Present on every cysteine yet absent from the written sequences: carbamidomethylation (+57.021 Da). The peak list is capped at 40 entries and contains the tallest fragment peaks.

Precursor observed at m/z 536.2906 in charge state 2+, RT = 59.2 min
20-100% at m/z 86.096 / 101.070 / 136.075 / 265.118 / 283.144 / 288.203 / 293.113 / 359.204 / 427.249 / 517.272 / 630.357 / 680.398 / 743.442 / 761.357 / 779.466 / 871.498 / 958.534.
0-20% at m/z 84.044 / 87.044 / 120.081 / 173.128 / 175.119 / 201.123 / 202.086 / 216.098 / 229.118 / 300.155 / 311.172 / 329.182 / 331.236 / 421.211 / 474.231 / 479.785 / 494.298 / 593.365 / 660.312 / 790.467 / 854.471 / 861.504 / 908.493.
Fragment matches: 175.119 = y1 +R; 288.203 = y2 +L; 517.272 = y4 +ND; 630.357 = y5 +I; 743.442 = y6 +L; 871.498 = y7 +Q; 854.471 = y7-NH3; 427.249 = y7-H2O(2+); 84.044 = E-H2O immonium; 86.096 = L/I immonium; 101.070 = Q immonium
Peptide call: EAQLINDLR 0.90
Formula: C45H78N14O16
Monoisotopic mass: 1070.5720 Da
Protein's organism: Toxoplasma gondii
Measured neutral mass: 1070.567 Da

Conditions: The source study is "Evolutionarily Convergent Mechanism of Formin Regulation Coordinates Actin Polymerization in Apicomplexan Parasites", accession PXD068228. Sample from Toxoplasma gondii ME49. The sample: strain: ME49; extract: in-gel tryptic digest. Digestion enzyme: trypsin. Note that the instrument was Orbitrap Eclipse.